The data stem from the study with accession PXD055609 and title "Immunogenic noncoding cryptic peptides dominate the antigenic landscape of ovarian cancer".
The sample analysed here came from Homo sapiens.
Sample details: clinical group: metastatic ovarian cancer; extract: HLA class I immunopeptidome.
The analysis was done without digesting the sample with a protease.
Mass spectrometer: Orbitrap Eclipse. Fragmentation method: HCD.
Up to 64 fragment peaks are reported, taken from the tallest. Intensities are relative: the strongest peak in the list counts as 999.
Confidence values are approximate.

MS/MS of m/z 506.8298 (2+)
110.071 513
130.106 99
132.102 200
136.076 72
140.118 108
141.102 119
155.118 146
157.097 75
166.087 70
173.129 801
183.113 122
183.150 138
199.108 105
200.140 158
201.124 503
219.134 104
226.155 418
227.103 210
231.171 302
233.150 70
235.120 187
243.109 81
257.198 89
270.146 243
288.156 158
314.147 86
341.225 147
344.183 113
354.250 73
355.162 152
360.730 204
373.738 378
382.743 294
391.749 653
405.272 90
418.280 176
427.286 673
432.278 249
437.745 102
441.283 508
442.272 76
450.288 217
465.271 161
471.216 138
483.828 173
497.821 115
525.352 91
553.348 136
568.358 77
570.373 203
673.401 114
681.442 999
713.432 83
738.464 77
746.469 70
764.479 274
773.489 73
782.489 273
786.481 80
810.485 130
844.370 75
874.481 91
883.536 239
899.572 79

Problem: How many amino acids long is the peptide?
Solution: It contains 9 residues.

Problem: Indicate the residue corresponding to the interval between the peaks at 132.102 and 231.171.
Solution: The step is 99.069; valine (V) has residue mass 99.068 and matches it.

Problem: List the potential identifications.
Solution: LPRSVKTVL - almost certain

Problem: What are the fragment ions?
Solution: 681.442 b6, 391.749 b7++, 441.283 b8++, 231.171 y2, 382.743 b7-H2O++, 764.479 b7-H2O, 782.489 b7, 432.278 b8-H2O++, 450.288 y8++, 132.102 y1, 341.225 b6++, 183.150 a2, 553.348 b5, 497.821 precursor-H2O++, 525.352 a5, 899.572 y8, 568.358 internal PRSVK